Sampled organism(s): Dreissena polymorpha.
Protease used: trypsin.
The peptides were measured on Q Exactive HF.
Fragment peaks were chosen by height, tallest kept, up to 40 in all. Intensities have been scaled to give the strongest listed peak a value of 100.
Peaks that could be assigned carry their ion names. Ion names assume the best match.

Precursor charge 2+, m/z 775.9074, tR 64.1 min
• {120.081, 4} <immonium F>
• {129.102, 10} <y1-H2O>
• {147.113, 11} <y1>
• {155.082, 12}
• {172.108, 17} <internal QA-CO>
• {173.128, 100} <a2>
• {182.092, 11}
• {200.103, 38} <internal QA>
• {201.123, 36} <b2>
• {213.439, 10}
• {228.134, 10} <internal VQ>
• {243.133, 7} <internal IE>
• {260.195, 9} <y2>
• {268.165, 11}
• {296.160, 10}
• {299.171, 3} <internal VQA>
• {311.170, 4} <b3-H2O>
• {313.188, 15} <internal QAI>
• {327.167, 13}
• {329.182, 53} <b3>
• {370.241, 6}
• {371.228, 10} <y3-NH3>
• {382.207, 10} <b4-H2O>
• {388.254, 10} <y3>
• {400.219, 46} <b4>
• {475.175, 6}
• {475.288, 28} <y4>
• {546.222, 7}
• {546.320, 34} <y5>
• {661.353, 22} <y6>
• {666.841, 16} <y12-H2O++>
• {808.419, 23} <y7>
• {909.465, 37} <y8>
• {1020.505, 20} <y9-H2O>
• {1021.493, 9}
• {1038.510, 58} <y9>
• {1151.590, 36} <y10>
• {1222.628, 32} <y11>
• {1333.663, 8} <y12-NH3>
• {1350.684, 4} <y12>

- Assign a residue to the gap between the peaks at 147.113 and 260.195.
  Here the gap is 113.082, a match for leucine or isoleucine (L/I) with its residue mass of 113.084.

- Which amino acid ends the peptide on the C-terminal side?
  Lysine (K)

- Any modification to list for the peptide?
  Negative.

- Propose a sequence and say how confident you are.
  - TVQAIETFDASQLK	very strong